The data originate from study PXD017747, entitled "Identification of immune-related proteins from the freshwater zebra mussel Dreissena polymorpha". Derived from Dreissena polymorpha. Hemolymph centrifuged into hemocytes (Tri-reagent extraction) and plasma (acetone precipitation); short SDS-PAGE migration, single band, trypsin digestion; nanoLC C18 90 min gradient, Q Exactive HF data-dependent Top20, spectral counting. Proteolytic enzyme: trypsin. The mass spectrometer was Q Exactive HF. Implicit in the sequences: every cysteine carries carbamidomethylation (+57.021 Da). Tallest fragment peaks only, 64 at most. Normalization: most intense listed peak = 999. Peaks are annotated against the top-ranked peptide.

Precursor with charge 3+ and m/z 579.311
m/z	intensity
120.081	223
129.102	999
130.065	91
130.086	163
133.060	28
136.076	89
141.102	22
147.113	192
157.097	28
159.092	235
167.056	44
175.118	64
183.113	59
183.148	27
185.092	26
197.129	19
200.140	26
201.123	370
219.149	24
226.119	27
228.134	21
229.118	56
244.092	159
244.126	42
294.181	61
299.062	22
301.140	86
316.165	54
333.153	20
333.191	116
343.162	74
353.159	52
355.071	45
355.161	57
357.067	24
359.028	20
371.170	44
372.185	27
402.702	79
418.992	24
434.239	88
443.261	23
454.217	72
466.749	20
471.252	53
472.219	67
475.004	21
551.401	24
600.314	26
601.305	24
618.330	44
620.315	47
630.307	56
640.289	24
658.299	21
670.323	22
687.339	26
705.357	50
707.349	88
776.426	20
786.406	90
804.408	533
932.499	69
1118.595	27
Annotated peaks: 147.113 -> y1 +K, 333.191 -> y2 +W, 434.239 -> y3 +T, 620.315 -> y4 +W, 707.349 -> y5 +S, 804.408 -> y6 +P, 402.702 -> y6(2+), 932.499 -> y7 +K, 466.749 -> y7(2+), 1118.595 -> y9 +SV, 244.126 -> b2 +KD, 372.185 -> b3 +Q, 471.252 -> b4 +V, 618.330 -> b5 +F, 705.357 -> b6 +S, 129.102 -> y1-H2O, 130.086 -> y1-NH3, 316.165 -> y2-NH3, 226.119 -> b2-H2O, 355.161 -> b3-NH3, 600.314 -> b5-H2O, 601.305 -> b5-NH3, 687.339 -> b6-H2O, 786.406 -> b7-H2O, 443.261 -> a4, 157.097 -> PS-CO internal, 185.092 -> PS internal, 200.140 -> QV-CO internal, 228.134 -> QV internal, 244.092 -> DQ internal, 343.162 -> DQV internal, 353.159 -> PSW-H2O internal, 371.170 -> PSW internal, 472.219 -> PSWT internal, 658.299 -> PSWTW internal, 120.081 -> F immonium, 159.092 -> W immonium
What it could be:
1) KDQVFSVKPSWTWK 99%
Mods: none
Formula: C83H122N20O21
Calculated monoisotopic mass: 1734.9093 Da
Share of listed intensity explained: 73%
Cleavages seen: 12 of 13
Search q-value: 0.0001
Protein match: VWFD domain-containing protein (DPMN_105036, A0A9D4H8U5)
Protein positions: 458-471
Measured neutral mass: 1734.911 Da